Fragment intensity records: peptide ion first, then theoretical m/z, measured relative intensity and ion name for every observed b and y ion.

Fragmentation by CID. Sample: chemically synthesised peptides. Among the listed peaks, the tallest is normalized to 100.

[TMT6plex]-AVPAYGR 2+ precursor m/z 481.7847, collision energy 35
175.119 18 y1
232.140 3 y2
301.207 59 b1
395.204 12 y3
400.276 92 b2
466.241 8 y4
497.328 4 b3
563.294 100 y5
568.366 74 b4
662.362 39 y6
731.429 46 b5
788.450 35 b6

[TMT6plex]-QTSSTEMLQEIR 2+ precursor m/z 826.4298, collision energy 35
288.203 52 y2
358.229 50 b1
417.246 4 y3
459.276 22 b2
510.263 4 y8++
545.304 15 y4
546.308 23 b3
597.295 1 y10++
633.341 15 b4
658.388 16 y5
734.388 16 b5
789.429 65 y6
863.431 83 b6
918.471 15 y7
994.471 64 b7
1019.519 21 y8
1106.551 33 y9
1107.555 67 b8
1193.583 53 y10
1235.614 32 b9
1294.631 100 y11
1364.656 81 b10
1477.741 31 b11

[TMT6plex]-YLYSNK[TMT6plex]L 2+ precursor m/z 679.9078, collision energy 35
393.234 69 b1
489.360 16 y2
506.318 60 b2
603.403 20 y3
614.361 100 b6++
669.381 28 b3
690.435 48 y4
756.413 12 b4
853.498 91 y5
870.456 9 b5
966.582 75 y6

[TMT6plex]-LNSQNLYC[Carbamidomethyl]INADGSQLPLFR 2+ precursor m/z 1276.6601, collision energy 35
457.297 3 b2
532.324 13 y4
544.329 2 b3
609.317 2 y11++
645.408 5 y5
672.388 5 b4
773.467 2 y6
786.431 16 b5
860.499 2 y7
899.515 24 b6
917.520 100 y8
1032.547 8 y9
1062.578 17 b7
1103.584 8 y10
1217.627 17 y11
1222.609 17 b8
1330.711 9 y12
1335.693 10 b9
1449.736 8 b10
1490.742 19 y13
1520.773 6 b11
1635.800 65 b12
1653.805 20 y14
1692.821 2 b13
1766.889 7 y15
1779.853 2 b14
1880.932 8 y16
1907.912 5 b15

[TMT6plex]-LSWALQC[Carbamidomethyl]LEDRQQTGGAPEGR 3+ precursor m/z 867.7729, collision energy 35
343.254 10 b1
430.286 6 b2
458.236 10 y4
529.273 3 y5
578.794 100 y11++
586.294 4 y6
616.366 9 b3
636.308 30 y12++
643.316 11 y7
687.403 20 b4
700.829 4 y13++
744.363 12 y8
757.371 3 y14++
800.487 16 b5
801.419 14 b11++
837.387 24 y15++
872.422 4 y9
901.416 3 y16++
928.545 12 b6
929.478 16 b13++
957.958 11 y17++
980.001 7 b14++
993.477 17 y18++
1000.481 9 y10
1008.512 6 b15++
1037.023 21 b16++
1072.541 48 b17++
1086.516 20 y19++
1088.576 5 b7
1121.068 12 b18++
1130.032 31 y20++
1156.582 7 y11
1185.589 74 b19++
1201.660 6 b8
1214.100 18 b20++
1271.609 1 y12
1330.703 14 b9
1445.730 34 b10

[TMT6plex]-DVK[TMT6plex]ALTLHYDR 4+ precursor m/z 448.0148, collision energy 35
175.119 16 y1
290.146 7 y2
295.638 53 y4++
345.197 6 b1
352.180 7 y5++
401.265 16 b3++
402.704 4 y6++
436.784 71 b4++
453.209 33 y3
482.287 8 y10+++
493.326 31 b5++
494.764 3 y8++
500.638 5 b9+++
538.980 38 b10+++
543.850 95 b6++
590.268 43 y4
600.392 100 b7++
668.921 2 b8++
703.352 6 y5
804.400 4 y6

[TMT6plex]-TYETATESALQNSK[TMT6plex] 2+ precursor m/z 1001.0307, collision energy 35
331.218 15 b1
376.276 18 y1
463.308 26 y2
494.281 21 b2
577.351 48 y3
623.324 74 b3
689.872 5 y11++
705.409 51 y4
724.371 54 b4
795.409 53 b5
818.493 54 y5
835.925 1 y13++
889.530 39 y6
896.456 32 b6
976.562 100 y7
1025.499 60 b7
1105.605 39 y8
1112.531 33 b8
1183.568 27 b9
1206.653 65 y9
1277.690 41 y10
1296.652 38 b10
1378.738 59 y11
1424.711 26 b11
1507.780 18 y12
1538.754 11 b12
1625.786 7 b13
1670.844 21 y13

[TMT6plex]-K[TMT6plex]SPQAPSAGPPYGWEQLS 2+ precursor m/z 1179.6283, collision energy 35
587.428 24 b1
641.880 8 b9++
674.460 22 b2
690.406 5 b10++
719.336 1 y6
738.932 3 b11++
771.513 1 b3
820.464 21 b12++
848.975 15 b13++
899.571 42 b4
942.014 15 b14++
970.609 97 b5
979.452 8 y8
1006.536 33 b15++
1067.661 3 b6
1070.565 100 b16++
1076.505 55 y9
1127.107 46 b17++
1133.526 26 y10
1154.693 15 b7
1204.563 3 y11
1225.730 48 b8
1282.752 65 b9
1291.595 5 y12
1379.805 4 b10
1388.648 45 y13
1459.685 9 y14
1639.921 9 b12
1684.797 9 y16
1696.942 4 b13
1771.829 4 y17
1883.022 2 b14

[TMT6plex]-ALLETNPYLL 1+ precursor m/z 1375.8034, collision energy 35
414.291 6 b2
527.375 11 b3
656.418 27 b4
757.466 22 b5
871.509 90 b6
968.561 9 b7
1075.603 1 y9
1131.625 48 b8
1244.709 100 b9

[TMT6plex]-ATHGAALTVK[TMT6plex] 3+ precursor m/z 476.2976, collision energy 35
270.161 4 b3++
288.700 1 y3++
298.671 14 b4++
334.190 28 b5++
345.242 1 y4++
369.708 100 b6++
376.276 52 y1
380.760 1 y5++
402.255 2 b2
416.279 1 y6++
426.250 75 b7++
444.789 5 y7++
513.319 2 y8++
526.309 6 b9++
539.314 6 b3
563.843 1 y9++
576.392 58 y3
596.335 1 b4
667.372 3 b5
689.476 14 y4
738.410 3 b6
760.513 7 y5

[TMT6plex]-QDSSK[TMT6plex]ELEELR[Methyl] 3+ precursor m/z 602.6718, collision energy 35
189.135 6 y1
302.219 44 y2
358.229 4 b1
401.719 1 y6++
431.261 7 y3
473.256 29 b2
502.792 7 b5++
560.304 5 y4
567.314 24 b6++
580.348 2 y7++
623.864 10 y8++
647.320 2 b4
667.380 30 y9++
673.388 7 y5
688.377 32 b8++
724.893 11 y10++
752.898 100 b9++
802.430 2 y6
809.440 18 b10++

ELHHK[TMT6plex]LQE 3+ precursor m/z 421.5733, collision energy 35
148.060 75 y1
259.130 25 b4++
276.119 25 y2
373.734 20 y4++
380.193 5 b3
389.203 20 y3
437.758 20 b5++
442.264 20 y5++
494.301 50 b6++
510.793 50 y6++
558.330 100 b7++
567.335 5 y7++

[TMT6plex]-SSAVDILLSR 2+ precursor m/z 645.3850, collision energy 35
262.151 1 y2
317.202 5 b1
358.719 4 y6++
375.235 2 y3
404.234 4 b2
475.271 9 b3
488.319 3 y4
574.340 8 b4
601.403 93 y5
689.367 100 b5
716.430 5 y6
802.451 24 b6
815.499 5 y7
886.536 5 y8
915.535 20 b7
973.568 9 y9
1028.619 8 b8
1115.651 5 b9

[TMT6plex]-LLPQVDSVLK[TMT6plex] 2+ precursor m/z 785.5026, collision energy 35
343.254 35 b1
376.276 11 y1
456.338 53 b2
489.360 13 y2
553.391 1 b3
557.837 2 y8++
588.428 3 y3
614.379 4 y9++
675.460 46 y4
681.450 9 b4
790.487 5 y5
889.556 8 y6
895.545 29 b6
982.577 3 b7
1017.614 3 y7
1081.646 5 b8
1114.667 100 y8
1194.729 8 b9
1227.751 15 y9